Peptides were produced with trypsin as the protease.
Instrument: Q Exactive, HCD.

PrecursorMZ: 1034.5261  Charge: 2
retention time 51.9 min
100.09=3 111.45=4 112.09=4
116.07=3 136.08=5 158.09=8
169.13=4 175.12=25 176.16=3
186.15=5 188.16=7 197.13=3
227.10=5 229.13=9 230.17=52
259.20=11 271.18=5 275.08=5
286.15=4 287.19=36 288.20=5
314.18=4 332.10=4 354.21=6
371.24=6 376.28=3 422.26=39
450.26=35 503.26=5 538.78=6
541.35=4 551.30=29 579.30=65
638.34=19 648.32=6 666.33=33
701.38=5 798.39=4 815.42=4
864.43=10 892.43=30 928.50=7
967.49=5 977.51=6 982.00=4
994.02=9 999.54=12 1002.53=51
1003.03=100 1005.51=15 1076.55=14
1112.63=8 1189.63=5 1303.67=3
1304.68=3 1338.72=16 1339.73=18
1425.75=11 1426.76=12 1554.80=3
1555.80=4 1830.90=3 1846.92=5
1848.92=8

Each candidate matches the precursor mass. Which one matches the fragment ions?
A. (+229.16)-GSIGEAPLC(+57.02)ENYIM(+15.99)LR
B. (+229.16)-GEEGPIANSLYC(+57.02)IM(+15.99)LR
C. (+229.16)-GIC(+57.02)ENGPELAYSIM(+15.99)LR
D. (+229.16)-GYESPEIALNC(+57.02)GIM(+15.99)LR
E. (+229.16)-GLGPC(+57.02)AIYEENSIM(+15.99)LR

Final answer: D, (+229.16)-GYESPEIALNC(+57.02)GIM(+15.99)LR. Totals of matched b and y ions: 3 for A, 3 for B, 3 for C, 11 for D and 3 for E.

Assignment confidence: almost certain
Fragment assignments:
mz,ion
112.09,immonium R-NH3
136.08,immonium Y
158.09,y1-NH3
175.12,y1
227.10,int(PE)
230.17,cleaved tag
259.20,a1
271.18,y2-NH3
275.08,int(NC(+57.02))
287.19,b1
288.20,y2
332.10,int(NC(+57.02)G)
371.24,y3-CH4SO
422.26,a2
450.26,b2
541.35,y5-CH4SO
551.30,a3
579.30,b3
638.34,a4
648.32,b4-H2O
666.33,b4
701.38,y6-CH4SO
815.42,y7-CH4SO
864.43,a6
892.43,b6
928.50,y8-CH4SO
977.51,a7
999.54,y9-CH4SO
1002.53,prec-CH4SO++
1003.03,prec-CH4SO++ isotope
1005.51,b7
1076.55,b8
1112.63,y10-CH4SO
1189.63,b9
1303.67,b10
1304.68,b10 isotope
1338.72,y12-CH4SO
1339.73,y12-CH4SO isotope
1425.75,y13-CH4SO
1426.76,y13-CH4SO isotope
1554.80,y14-CH4SO
1555.80,y14-CH4SO isotope